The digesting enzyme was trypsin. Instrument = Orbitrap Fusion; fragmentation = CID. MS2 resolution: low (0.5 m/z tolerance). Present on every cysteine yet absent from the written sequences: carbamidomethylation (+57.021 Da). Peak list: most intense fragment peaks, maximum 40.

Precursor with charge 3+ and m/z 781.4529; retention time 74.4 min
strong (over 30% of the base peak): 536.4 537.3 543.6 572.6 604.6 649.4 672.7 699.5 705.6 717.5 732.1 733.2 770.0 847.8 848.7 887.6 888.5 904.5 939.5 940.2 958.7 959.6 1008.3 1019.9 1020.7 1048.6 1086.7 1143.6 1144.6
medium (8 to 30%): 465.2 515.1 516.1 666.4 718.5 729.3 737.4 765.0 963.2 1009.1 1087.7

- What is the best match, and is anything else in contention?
  DLVHAIPYYAIQAGLLTVEKK (99%)

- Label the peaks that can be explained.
  b4	465.2
b5	536.4
b10²⁺	572.6
b6	649.4
y18³⁺	672.7
y19³⁺	705.6
y6	717.5
y15²⁺	847.8
y8	887.6
y8 13C	888.5
y16²⁺	904.5
y17²⁺	939.5
y9	958.7
y9 13C	959.6
y18²⁺	1008.3
y10	1086.7
y10 13C	1087.7
b10	1143.6
b10 13C	1144.6

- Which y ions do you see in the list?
  y6, y8, y9, y10, y15, y16, y17, y18 and y19.

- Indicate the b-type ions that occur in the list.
  b4, b5, b6 and b10.

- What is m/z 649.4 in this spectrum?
  The peak at m/z 649.4 belongs to b6, i.e. the first 6 residues (DLVHAI), charge 1+.

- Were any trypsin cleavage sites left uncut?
  It contains 1, located after K20.